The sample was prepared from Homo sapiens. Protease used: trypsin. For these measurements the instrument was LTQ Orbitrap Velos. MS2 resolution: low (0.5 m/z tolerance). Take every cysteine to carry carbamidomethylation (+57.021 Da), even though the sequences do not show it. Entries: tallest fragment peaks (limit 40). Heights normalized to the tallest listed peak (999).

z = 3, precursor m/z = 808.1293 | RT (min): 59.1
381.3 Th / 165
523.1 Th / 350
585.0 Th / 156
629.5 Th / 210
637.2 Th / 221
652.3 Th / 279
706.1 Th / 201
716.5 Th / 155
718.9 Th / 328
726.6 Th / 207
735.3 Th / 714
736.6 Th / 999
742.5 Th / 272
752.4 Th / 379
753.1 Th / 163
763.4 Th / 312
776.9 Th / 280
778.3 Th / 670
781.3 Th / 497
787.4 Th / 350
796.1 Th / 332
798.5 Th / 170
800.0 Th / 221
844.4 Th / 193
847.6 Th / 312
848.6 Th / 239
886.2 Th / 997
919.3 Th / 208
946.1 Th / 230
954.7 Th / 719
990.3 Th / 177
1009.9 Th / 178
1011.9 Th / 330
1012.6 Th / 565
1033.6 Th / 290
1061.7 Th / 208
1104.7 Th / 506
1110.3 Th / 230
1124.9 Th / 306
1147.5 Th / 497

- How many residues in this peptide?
  It contains 23 residues.

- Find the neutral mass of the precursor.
  2421.366 Da, calculated as (m/z − 1.00728) × 3.

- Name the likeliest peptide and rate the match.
  TLGKDHPAVAATLNNLAVLYGKR
Assignment confidence: 99%

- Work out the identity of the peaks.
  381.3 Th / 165 n/a
523.1 Th / 350 y4
585.0 Th / 156 n/a
629.5 Th / 210 b13-H2O(2+)
637.2 Th / 221 n/a
652.3 Th / 279 b6
706.1 Th / 201 n/a
716.5 Th / 155 n/a
718.9 Th / 328 n/a
726.6 Th / 207 n/a
735.3 Th / 714 y6
736.6 Th / 999 y21(3+)
742.5 Th / 272 n/a
752.4 Th / 379 y14(2+) or b15(2+)
753.1 Th / 163 n/a
763.4 Th / 312 n/a
776.9 Th / 280 n/a
778.3 Th / 670 n/a
781.3 Th / 497 n/a
787.4 Th / 350 n/a
796.1 Th / 332 n/a
798.5 Th / 170 n/a
800.0 Th / 221 b16-H2O(2+)
844.4 Th / 193 b17(2+)
847.6 Th / 312 n/a
848.6 Th / 239 n/a
886.2 Th / 997 y17(2+)
919.3 Th / 208 b9 or y8
946.1 Th / 230 n/a
954.7 Th / 719 y18(2+)
990.3 Th / 177 b10
1009.9 Th / 178 n/a
1011.9 Th / 330 y19(2+)
1012.6 Th / 565 n/a
1033.6 Th / 290 y9
1061.7 Th / 208 n/a
1104.7 Th / 506 y21(2+)
1110.3 Th / 230 n/a
1124.9 Th / 306 b22(2+)
1147.5 Th / 497 y10

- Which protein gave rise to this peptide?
  Kinesin light chain 1 (KLC1, Q07866), residues 288 to 310; it is shared, with other genes numbering 1.

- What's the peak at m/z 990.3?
  The signal at m/z 990.3 is annotated b10: the first 10 residues (TLGKDHPAVA), charge 1+.

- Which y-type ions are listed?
  y4, y6, y9, y10, y17, y18, y19 and y21.